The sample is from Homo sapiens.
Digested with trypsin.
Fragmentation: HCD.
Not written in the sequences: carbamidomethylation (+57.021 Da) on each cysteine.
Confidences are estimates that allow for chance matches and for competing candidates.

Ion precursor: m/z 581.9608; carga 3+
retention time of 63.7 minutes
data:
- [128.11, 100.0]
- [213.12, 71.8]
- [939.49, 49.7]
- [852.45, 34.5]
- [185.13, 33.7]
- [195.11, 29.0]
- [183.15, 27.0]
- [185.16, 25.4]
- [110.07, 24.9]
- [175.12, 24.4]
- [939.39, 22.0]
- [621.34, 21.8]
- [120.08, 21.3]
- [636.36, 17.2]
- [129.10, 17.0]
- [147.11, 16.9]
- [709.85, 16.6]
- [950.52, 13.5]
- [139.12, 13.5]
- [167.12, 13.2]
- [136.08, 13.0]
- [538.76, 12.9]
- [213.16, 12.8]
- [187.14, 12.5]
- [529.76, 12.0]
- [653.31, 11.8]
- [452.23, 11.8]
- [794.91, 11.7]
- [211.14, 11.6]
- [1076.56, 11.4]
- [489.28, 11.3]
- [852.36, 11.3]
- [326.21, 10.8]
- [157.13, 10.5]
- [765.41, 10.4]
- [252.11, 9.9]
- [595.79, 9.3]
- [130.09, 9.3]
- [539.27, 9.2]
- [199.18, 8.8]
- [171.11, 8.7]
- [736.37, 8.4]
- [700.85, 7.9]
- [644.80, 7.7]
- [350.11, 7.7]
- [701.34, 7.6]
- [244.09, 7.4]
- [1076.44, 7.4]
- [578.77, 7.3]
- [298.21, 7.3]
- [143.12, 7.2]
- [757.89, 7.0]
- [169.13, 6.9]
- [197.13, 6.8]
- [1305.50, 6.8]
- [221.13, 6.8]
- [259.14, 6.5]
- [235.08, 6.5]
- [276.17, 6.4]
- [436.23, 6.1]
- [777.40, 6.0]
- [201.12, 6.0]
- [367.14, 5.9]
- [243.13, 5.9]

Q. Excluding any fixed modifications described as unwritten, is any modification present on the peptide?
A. Yes, it has acetylation on the N-terminus.

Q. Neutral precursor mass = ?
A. Subtract 1.00728 from the m/z and multiply the result by 3: 1742.861 Da.

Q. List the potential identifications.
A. (ac)-LGLLDNHSSEFNVTR (confidence 0.99)

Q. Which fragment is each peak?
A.
H immonium 110.07
F immonium 120.08
a1 128.11
y1 175.12
a2 185.13
b2-H2O 195.11
b2 213.12
y2-NH3 259.14
y2 276.17
a3 298.21
b3 326.21
y4 489.28
y9-H2O^2 529.76
y9^2 538.76
y10^2 595.79

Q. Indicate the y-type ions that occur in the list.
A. y1, y2, y4, y9 and y10.

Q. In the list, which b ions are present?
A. b2 and b3.

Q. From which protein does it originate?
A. Lon protease homolog, mitochondrial (LONP1, P36776), residues 445 to 459.